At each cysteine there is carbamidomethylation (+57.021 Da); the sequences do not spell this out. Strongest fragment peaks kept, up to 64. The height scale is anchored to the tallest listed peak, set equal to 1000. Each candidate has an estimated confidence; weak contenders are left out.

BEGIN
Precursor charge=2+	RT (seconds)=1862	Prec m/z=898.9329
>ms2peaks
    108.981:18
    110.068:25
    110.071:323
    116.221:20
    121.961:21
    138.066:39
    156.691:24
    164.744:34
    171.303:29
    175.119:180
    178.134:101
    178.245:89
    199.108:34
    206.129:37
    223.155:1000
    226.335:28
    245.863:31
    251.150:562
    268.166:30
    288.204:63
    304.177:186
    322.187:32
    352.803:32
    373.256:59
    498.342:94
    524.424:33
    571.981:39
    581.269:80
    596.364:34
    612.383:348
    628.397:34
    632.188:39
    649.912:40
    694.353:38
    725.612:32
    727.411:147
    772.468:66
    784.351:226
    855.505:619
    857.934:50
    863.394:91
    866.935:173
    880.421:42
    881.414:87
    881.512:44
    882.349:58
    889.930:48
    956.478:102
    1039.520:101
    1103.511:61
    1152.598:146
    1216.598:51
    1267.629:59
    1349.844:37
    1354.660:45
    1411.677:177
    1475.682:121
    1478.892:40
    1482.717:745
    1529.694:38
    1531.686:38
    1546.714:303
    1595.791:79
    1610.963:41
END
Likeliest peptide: HIAGSDLM(ox)NDDNPIIR
ID confidence: 0.99
Modifications: oxidation on M8 | Calculated mass: 1795.8523 Da | Precursor mass error: -0.6 ppm | Share of listed intensity explained: 68% | Precursor neutral mass: 1795.851 Da | Residues the ladder does not order: H1-I2, G4-D6, N9-D10, P13-I14
Peak annotations: 223.155 = a2, 1482.717 = y14-CH4SO, 251.150 = b2, 612.383 = y5, 110.071 = immonium H, 1546.714 = y14, 304.177 = b3-H2O, 175.119 = y1, 1411.677 = y13-CH4SO, 866.935 = parent-CH4SO^2, 727.411 = y6, 1152.598 = y10-CH4SO, 1475.682 = y13, 956.478 = y8, 1039.520 = y9-CH4SO, 498.342 = y4, 581.269 = b6, 288.204 = y2, 1103.511 = y9, 1267.629 = y11-CH4SO, 1216.598 = y10, 889.930 = parent-H2O^2, 1354.660 = y12-CH4SO, 1529.694 = y14-NH3, 694.353 = b7, 322.187 = b3

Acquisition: This one is from Prevotella intermedia ATCC 25611 = DSM 20706. Conditions of this sample: strain: ATCC 25611. The digesting enzyme was trypsin. Instrument: Orbitrap Fusion Lumos (fragmentation by HCD).